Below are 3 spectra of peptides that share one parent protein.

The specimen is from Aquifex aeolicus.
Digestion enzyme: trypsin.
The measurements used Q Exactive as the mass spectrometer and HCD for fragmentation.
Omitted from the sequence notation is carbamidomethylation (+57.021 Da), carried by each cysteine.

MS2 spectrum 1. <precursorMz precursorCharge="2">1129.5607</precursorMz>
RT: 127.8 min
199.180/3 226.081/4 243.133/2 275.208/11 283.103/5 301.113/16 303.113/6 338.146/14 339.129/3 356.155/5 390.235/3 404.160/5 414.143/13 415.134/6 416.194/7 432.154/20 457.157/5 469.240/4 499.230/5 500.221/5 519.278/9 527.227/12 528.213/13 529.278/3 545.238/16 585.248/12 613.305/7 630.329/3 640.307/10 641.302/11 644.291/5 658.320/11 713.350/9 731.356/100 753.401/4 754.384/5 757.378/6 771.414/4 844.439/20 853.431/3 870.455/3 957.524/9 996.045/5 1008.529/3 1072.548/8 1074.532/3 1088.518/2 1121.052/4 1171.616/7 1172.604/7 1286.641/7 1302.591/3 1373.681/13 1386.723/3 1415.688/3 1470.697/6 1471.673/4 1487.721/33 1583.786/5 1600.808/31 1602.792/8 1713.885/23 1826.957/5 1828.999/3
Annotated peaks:
275.208 → y2+ +KK
390.235 → y3+ +D
519.278 → y4+ +E
731.356 → y6+ +PD
844.439 → y7+ +I
957.524 → y8+ +I
1072.548 → y9+ +D
1171.616 → y10+ +V
1286.641 → y11+ +D
1373.681 → y12+ +S
1487.721 → y13+ +N
1600.808 → y14+ +I
1713.885 → y15+ +I
1826.957 → y16+ +I
301.113 → b3+ +ENG
432.154 → b4+ +M
545.238 → b5+ +I
658.320 → b6+ +I
771.414 → b7+ +I
713.350 → y6-H2O+
1470.697 → y13-NH3+
1583.786 → y14-NH3+
226.081 → b2-H2O+
283.103 → b3-H2O+
414.143 → b4-H2O+
527.227 → b5-H2O+
528.213 → b5-NH3+
640.307 → b6-H2O+
641.302 → b6-NH3+
753.401 → b7-H2O+
754.384 → b7-NH3+
404.160 → a4+
630.329 → a6+
1121.052 → p-NH3++
303.113 → NGM internal
416.194 → NGMI internal
457.157 → PDED internal
585.248 → PDEDK internal
Suggested sequence: ENGMIIINSDVDIIPDEDKK
How sure: 0.99

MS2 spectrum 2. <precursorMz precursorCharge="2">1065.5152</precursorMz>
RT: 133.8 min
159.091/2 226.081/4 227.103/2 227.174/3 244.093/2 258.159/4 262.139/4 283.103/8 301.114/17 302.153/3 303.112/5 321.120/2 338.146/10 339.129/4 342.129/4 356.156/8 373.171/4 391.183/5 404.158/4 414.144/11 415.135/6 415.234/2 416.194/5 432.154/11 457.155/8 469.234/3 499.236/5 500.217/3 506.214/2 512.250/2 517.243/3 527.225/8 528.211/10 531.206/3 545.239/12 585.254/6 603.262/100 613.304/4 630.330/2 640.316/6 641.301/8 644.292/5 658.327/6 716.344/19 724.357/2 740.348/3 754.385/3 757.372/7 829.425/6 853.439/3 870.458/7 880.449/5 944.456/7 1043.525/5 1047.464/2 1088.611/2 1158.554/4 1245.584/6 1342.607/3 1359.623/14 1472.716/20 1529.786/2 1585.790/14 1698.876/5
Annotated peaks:
262.139 → y2+ +DK
391.183 → y3+ +E
506.214 → y4+ +D
603.262 → y5+ +P
716.344 → y6+ +I
829.425 → y7+ +I
944.456 → y8+ +D
1043.525 → y9+ +V
1158.554 → y10+ +D
1245.584 → y11+ +S
1359.623 → y12+ +N
1472.716 → y13+ +I
1585.790 → y14+ +I
1698.876 → y15+ +I
244.093 → b2+ +EN
301.114 → b3+ +G
432.154 → b4+ +M
545.239 → b5+ +I
658.327 → b6+ +I
373.171 → y3-H2O+
585.254 → y5-H2O+
1342.607 → y12-NH3+
226.081 → b2-H2O+
283.103 → b3-H2O+
414.144 → b4-H2O+
527.225 → b5-H2O+
528.211 → b5-NH3+
640.316 → b6-H2O+
641.301 → b6-NH3+
754.385 → b7-NH3+
404.158 → a4+
517.243 → a5+
630.330 → a6+
227.174 → II internal
302.153 → GMI internal
303.112 → NGM internal
342.129 → PDE internal
415.234 → GMII internal
416.194 → NGMI internal
457.155 → PDED internal
Suggested sequence: ENGMIIINSDVDIIPDEDK
How sure: 0.99

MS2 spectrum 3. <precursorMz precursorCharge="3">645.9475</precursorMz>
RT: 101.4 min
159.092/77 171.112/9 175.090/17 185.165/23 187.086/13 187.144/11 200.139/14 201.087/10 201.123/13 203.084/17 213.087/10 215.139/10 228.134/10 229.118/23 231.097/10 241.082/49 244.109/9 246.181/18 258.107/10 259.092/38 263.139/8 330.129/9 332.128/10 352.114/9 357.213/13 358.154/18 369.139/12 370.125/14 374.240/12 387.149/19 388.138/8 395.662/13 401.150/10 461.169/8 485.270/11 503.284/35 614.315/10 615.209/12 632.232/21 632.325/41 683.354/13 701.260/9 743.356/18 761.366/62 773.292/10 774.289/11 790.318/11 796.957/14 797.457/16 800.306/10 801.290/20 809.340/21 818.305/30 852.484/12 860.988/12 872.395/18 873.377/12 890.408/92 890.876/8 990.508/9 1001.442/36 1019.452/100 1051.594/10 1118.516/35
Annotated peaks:
246.181 → y2+ +VK
374.240 → y3+ +Q
503.284 → y4+ +E
632.325 → y5+ +E
761.366 → y6+ +E
890.408 → y7+ +E
1019.452 → y8+ +E
1118.516 → y9+ +V
203.084 → b2+ +MA
332.128 → b3+ +E
461.169 → b4+ +E
632.232 → b6+ +NG
818.305 → b7+ +W
357.213 → y3-NH3+
485.270 → y4-H2O+
614.315 → y5-H2O+
743.356 → y6-H2O+
872.395 → y7-H2O+
873.377 → y7-NH3+
1001.442 → y8-H2O+
615.209 → b6-NH3+
800.306 → b7-H2O+
801.290 → b7-NH3+
175.090 → a2+
790.318 → a7+
200.139 → QV-CO internal
201.087 → AE internal
201.123 → VE-CO internal
228.134 → QV internal
229.118 → VE internal
231.097 → EE-CO internal
241.082 → EE-H2O internal
244.109 → GW internal
258.107 → EQ internal
259.092 → EE internal
330.129 → AEE internal
369.139 → EEQ-H2O internal
387.149 → EEQ internal
159.092 → imm W
Suggested sequence: MAEENGWVEEEEEQVK
How sure: 0.99

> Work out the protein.
Ferredoxin oxidoreductase gamma subunit (forG2, O67231).

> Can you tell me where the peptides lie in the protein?
ENGMIIINSDVDIIPDEDK (96-114), ENGMIIINSDVDIIPDEDKK (96-115), MAEENGWVEEEEEQVK (213-228).

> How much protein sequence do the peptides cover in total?
The peptides include 36 of the 230 residues of the protein (16%).